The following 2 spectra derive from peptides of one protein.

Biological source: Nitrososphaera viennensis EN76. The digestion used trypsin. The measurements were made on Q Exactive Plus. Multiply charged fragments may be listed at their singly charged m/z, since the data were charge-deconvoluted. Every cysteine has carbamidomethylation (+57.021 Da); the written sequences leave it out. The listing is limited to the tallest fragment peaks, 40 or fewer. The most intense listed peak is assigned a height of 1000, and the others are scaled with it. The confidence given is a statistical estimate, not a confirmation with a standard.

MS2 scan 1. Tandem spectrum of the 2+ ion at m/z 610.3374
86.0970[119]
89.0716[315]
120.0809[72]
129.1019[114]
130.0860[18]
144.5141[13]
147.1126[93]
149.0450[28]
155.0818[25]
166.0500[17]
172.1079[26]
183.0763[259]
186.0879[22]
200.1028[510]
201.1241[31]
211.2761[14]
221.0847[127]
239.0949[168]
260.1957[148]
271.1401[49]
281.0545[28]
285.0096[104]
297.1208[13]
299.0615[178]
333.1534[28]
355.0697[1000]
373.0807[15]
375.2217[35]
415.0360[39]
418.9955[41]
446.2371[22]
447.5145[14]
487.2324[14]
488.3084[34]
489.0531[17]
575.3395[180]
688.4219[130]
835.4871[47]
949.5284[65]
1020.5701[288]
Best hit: AQANFLSLDLK (very strong, 99%)
Fragment annotation: 147.11 [y(1)] | 260.20 [y(2)] | 375.22 [y(3)] | 488.31 [y(4)] | 575.34 [y(5)] | 688.42 [y(6)] | 835.49 [y(7)] | 949.53 [y(8)] | 1020.57 [y(9)] | 200.10 [b(2)] | 271.14 [b(3)] | 129.10 [y(1)-18] | 130.09 [y(1)-17] | 183.08 [b(2)-17] | 172.11 [a(2)] | 186.09 [internal AN] | 201.12 [internal LS] | 333.15 [internal ANF] | 446.24 [internal ANFL] | 86.10 [immonium L/I] | 120.08 [immonium F]

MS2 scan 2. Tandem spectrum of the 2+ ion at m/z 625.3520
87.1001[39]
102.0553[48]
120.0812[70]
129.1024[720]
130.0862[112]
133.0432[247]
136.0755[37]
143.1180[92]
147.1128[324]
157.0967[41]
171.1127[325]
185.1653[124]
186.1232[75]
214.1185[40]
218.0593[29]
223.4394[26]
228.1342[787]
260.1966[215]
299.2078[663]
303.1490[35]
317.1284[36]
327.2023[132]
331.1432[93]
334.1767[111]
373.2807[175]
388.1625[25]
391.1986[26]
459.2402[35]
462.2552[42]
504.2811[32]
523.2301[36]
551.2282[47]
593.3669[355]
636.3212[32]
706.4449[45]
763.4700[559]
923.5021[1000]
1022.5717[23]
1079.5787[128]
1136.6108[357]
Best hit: LGGVCGIGYLLK (very strong, 99%)
Fragment annotation: 147.11 [y(1)] | 260.20 [y(2)] | 373.28 [y(3)] | 593.37 [y(5)] | 706.44 [y(6)] | 763.47 [y(7)] | 923.50 [y(8)] | 462.26 [y(8)^2] | 1022.57 [y(9)] | 1136.61 [y(11)] | 171.11 [b(2)] | 228.13 [b(3)] | 327.20 [b(4)] | 129.10 [y(1)-18] | 130.09 [y(1)-17] | 143.12 [a(2)] | 299.21 [a(4)] | 157.10 [internal GV] | 214.12 [internal GGV] | 218.06 [internal CG] | 317.13 [internal GVC] | 331.14 [internal CGI] | 334.18 [internal IGY] | 388.16 [internal CGIG] | 391.20 [internal GIGY] | 133.04 [immonium C(cam)] | 136.08 [immonium Y]

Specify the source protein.
Putative amidophosphoribosyltransferase (NVIE_0759, A0A060HP51).

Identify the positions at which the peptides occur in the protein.
LGGVCGIGYLLK (67-78), AQANFLSLDLK (256-266).

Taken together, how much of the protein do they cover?
Residues covered: 23; residues in the protein: 458; coverage: 5%.